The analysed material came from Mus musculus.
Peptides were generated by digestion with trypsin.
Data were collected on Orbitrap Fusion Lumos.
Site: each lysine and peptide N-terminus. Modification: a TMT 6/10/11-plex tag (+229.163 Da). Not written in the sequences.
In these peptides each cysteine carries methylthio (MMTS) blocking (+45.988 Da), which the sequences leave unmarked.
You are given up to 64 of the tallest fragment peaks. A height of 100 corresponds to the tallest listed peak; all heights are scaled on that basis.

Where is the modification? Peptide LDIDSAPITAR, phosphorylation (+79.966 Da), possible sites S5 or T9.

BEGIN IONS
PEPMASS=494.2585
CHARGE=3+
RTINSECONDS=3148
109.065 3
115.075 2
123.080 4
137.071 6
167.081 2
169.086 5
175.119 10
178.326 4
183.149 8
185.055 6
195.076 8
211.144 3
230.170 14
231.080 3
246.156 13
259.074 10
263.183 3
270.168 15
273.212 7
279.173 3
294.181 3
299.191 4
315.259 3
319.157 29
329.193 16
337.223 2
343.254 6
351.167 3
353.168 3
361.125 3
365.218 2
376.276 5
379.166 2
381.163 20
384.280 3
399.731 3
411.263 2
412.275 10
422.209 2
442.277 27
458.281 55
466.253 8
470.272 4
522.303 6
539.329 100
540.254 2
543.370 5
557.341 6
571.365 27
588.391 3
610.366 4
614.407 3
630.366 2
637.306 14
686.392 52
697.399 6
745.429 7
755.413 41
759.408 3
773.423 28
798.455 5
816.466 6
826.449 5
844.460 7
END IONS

The modification is placed on T9, which gives LDIDSAPIT(ph)AR. What is seen for y5^2 at 319.157, y5 at 637.306 and b5 at 773.423 fits T9 and does not fit S5.

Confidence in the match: 0.99
Peak assignments: y1 175.119; internal PI-CO 183.149; internal PI 211.144; intact tag 230.170; y2 246.156; y5-H3PO4^2 270.168; a1 315.259; y5^2 319.157; y3-H3PO4 329.193; b1 343.254; y4-H3PO4 442.277; b2 458.281; y5-H3PO4 539.329; y4 540.254; a3 543.370; b3 571.365; y6-H3PO4 610.366; y5 637.306; b4 686.392; y7-H3PO4 697.399; a5 745.429; b5-H2O 755.413; b5 773.423; a6 816.466; b6-H2O 826.449; b6 844.460